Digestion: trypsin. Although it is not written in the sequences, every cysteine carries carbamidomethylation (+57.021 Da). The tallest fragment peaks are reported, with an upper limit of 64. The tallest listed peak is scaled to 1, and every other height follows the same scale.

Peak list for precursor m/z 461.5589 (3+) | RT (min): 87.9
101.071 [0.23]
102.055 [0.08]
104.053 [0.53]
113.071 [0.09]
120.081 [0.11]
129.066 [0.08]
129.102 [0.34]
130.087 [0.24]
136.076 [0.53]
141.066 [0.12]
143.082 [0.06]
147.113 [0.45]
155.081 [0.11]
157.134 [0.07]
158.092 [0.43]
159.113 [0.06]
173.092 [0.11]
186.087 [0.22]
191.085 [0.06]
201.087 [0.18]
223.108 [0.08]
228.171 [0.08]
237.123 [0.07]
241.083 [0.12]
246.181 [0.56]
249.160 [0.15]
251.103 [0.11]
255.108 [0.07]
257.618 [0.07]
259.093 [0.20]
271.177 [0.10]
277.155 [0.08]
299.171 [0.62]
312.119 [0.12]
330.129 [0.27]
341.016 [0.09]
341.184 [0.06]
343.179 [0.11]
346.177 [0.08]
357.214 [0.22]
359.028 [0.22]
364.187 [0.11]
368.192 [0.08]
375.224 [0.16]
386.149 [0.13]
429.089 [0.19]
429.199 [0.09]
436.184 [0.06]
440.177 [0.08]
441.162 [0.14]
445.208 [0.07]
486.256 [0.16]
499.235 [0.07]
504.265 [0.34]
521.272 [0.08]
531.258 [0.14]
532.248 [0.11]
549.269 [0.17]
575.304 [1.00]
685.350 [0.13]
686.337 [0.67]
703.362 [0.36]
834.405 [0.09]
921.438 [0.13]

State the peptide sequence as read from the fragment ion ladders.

Precursor m/z 461.5589 at 3+ works out to 1381.655 Da neutral mass.

Take water plus a proton (19.018) as the start and read the y series from the C-terminus:
y1 147.113: +128.095 = K
y2 246.181: +99.068 = V
y3 375.224: +129.043 = E
y4 504.265: +129.041 = E
y5 575.304: +71.039 = A
y6 703.362: +128.058 = Q
y7 834.405: +131.043 = M
y8 921.438: +87.033 = S
Between the last y ion and the whole peptide (MH+): 461.22 = an open gap

Series: b; read from: N-terminus; start: a proton (1.007):
b2 186.087: +185.080 = a gap that could be A + N, or G + Q
b3 299.171: +113.084 = L/I
b5 549.269: +250.098 = a gap that could be S + Y

From b 299.171, y 921.438 and the neutral mass: 163.06 = Y

Combined: (185.080 Da)LYSMQAEEVK. These steps give only the mass of each gap. Each L may be isoleucine.

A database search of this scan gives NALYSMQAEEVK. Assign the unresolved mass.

NA weighs 185.080, for the gap of 185.080.
Its calculated mass is 1381.655 Da, and the precursor gives 1381.655.

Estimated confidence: 0.99
Fragment annotation: [(101.071, "Q immonium"), (102.055, "E immonium"), (104.053, "M immonium"), (129.102, "y1-H2O+"), (130.087, "y1-NH3+"), (136.076, "Y immonium"), (147.113, "y1+"), (158.092, "a2+"), (173.092, "internal AE-CO"), (186.087, "b2+"), (201.087, "internal AE"), (223.108, "internal YS-CO"), (228.171, "y2-H2O+"), (241.083, "internal EE-H2O"), (246.181, "y2+"), (249.160, "internal LY-CO"), (251.103, "internal YS"), (259.093, "internal EE"), (271.177, "a3+"), (277.155, "internal LY"), (299.171, "b3+"), (312.119, "internal AEE-H2O"), (330.129, "internal AEE"), (343.179, "y6-H2O++"), (346.177, "internal LYS-H2O"), (357.214, "y3-H2O+"), (364.187, "internal LYS"), (375.224, "y3+"), (429.199, "internal AEEV"), (445.208, "b4-NH3+"), (486.256, "y4-H2O+"), (504.265, "y4+"), (521.272, "a5+"), (531.258, "b5-H2O+"), (549.269, "b5+"), (575.304, "y5+"), (685.350, "y6-H2O+"), (686.337, "y6-NH3+"), (703.362, "y6+"), (834.405, "y7+"), (921.438, "y8+")]